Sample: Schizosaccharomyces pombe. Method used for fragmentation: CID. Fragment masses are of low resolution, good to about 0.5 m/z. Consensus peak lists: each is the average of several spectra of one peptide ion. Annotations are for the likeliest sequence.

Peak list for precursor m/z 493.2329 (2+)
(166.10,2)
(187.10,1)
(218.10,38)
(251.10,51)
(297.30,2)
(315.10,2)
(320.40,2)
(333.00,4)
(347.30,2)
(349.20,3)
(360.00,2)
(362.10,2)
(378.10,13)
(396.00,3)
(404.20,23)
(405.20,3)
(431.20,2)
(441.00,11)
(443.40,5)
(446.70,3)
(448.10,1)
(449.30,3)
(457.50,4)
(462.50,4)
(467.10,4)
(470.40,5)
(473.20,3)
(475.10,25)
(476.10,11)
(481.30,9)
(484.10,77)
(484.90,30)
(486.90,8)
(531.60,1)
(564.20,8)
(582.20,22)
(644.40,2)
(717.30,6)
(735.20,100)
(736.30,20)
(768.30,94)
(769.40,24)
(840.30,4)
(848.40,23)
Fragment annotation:
y7: 735.20
b7: 768.30
p-18^2+: 484.10
b2: 251.10
y2: 218.10
b7 13C: 769.40
y8: 848.40
y4: 404.20
b5: 582.20
y7 13C: 736.30
b5-18: 564.20
y7-18: 717.30
y3: 333.00
b4: 467.10
y4 13C: 405.20
b4-18: 449.30
Proposed peptide: HLSEDADAK [0.99]
Explained intensity: 75%; Bonds covered: 6 of 8; Protein's organism: Schizosaccharomyces pombe; Order taken from the database: S3-E4, A8-K9